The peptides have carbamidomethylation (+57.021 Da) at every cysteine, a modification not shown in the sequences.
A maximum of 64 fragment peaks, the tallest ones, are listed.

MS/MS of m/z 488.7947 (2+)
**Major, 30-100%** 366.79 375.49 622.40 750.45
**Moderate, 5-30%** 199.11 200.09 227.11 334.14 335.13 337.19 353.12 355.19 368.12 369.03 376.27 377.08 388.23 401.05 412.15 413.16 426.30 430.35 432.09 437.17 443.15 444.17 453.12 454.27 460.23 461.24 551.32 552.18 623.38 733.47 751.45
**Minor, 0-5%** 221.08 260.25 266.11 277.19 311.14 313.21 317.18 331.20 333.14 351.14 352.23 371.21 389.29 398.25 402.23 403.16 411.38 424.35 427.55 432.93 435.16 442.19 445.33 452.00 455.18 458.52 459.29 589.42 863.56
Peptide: LLQAYGALK
Certainty: 99%
PTMs: none | Elemental formula: C46H77N11O12 | Matched intensity: 55% | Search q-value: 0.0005 | Protein: ATPase alpha subunit (TCDM_07023, V5AVB0) | Location: 253-261 | Protein's organism: Trypanosoma cruzi | Order taken from the database: L8-K9
Identified fragments:
- 199.11: a2
- 227.11: b2
- 260.25: y2
- 313.21: y3-H2O
- 331.20: y3
- 337.19: b3-H2O
- 355.19: b3
- 371.21: y4-NH3
- 375.49: y7(2+)
- 388.23: y4
- 398.25: a4
- 426.30: b4
- 551.32: y5
- 552.18: y5 M+1
- 589.42: b5
- 622.40: y6
- 623.38: y6 M+1
- 733.47: y7-NH3
- 750.45: y7
- 751.45: y7 M+1
- 863.56: y8

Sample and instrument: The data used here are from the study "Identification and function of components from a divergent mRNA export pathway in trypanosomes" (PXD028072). Source organism: Trypanosoma cruzi Dm28c. The sample: strain: Dm28c; genotype: wild type. The proteins had been digested by trypsin. The instrument was LTQ Orbitrap XL ETD. Fragments were measured at unit resolution, so match them within 0.5 m/z.